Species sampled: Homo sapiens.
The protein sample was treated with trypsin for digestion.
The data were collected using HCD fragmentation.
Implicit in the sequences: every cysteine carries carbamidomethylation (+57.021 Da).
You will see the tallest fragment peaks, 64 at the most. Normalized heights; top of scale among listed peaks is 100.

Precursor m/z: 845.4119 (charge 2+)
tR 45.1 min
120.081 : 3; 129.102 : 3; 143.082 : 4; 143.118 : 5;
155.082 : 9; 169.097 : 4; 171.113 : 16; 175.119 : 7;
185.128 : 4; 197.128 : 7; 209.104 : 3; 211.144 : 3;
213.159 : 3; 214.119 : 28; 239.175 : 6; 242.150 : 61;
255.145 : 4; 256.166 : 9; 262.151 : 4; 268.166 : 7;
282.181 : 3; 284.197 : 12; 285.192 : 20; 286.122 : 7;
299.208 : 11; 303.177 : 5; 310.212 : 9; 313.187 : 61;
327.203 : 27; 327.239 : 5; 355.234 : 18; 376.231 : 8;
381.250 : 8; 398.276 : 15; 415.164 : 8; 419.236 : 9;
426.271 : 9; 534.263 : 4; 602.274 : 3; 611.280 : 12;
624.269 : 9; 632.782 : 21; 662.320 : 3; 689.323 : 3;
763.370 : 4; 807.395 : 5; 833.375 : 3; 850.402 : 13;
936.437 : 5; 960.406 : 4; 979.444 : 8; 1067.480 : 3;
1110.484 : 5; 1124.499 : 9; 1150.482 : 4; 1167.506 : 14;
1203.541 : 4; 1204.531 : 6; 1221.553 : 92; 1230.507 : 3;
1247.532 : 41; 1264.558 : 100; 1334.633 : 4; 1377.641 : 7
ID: VAAALPGMESTQDR[Deamidated]SR
ID confidence: 95%
Other candidates: n/a
Calculated mass: 1688.8152 Da
Error: -3.5 ppm
Matched intensity: 68%
Protein's organism: Homo sapiens
Ions assigned:
* 143.08 = int. AA
* 143.12 = a2
* 155.08 = int. PG
* 171.11 = b2
* 175.12 = y1
* 185.13 = int. AL
* 211.14 = int. LP
* 214.12 = int. AAA
* 242.15 = b3
* 256.17 = int. AAL
* 262.15 = y2
* 268.17 = int. LPG
* 282.18 = int. ALP
* 285.19 = a4
* 286.12 = int. PGM
* 313.19 = b4
* 327.20 = int. AAAL
* 398.28 = a5
* 415.16 = int. PGME
* 419.24 = y3
* 426.27 = b5
* 534.26 = y4
* 624.27 = y11-NH3^2+
* 632.78 = y11^2+
* 662.32 = y5
* 689.32 = y12^2+
* 763.37 = y6
* 833.38 = y7-NH3
* 850.40 = y7
* 979.44 = y8
* 1110.48 = y9
* 1150.48 = y10-NH3
* 1167.51 = y10
* 1247.53 = y11-NH3
* 1264.56 = y11
* 1377.64 = y12